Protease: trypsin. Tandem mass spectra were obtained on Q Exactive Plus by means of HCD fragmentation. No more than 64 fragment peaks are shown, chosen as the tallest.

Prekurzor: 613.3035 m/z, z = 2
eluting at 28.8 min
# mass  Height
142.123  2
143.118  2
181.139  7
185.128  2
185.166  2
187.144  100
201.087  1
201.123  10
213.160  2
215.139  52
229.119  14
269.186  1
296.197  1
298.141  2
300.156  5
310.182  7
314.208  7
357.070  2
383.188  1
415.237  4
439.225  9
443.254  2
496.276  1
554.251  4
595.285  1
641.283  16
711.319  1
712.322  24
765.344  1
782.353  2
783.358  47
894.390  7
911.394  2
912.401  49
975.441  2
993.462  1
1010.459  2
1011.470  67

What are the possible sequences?
TIVEAASDEER[Label:13C(6)] [99%]

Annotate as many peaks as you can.
- y(1)+, 181.139
- y(2)+, 310.182
- y(3)+, 439.225
- y(4)+, 554.251
- y(5)+, 641.283
- y(6)+, 712.322
- y(7)+, 783.358
- y(8)+, 912.401
- y(9)+, 1011.470
- b(2)+, 215.139
- b(3)+, 314.208
- b(4)+, 443.254
- y(7)-H2O+, 765.344
- y(8)-H2O+, 894.390
- y(9)-H2O+, 993.462
- b(3)-H2O+, 296.197
- b(5)-H2O+, 496.276
- a(2)+, 187.144
- internal IV-CO, 185.166
- internal EA, 201.087
- internal VE-CO, 201.123
- internal IV, 213.160
- internal VE, 229.119
- internal VEA, 300.156

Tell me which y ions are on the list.
y1, y2, y3, y4, y5, y6, y7, y8 and y9.

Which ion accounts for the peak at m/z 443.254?
Peak m/z 443.254 -> b(4)+: the first 4 residues (TIVE), charge 1+.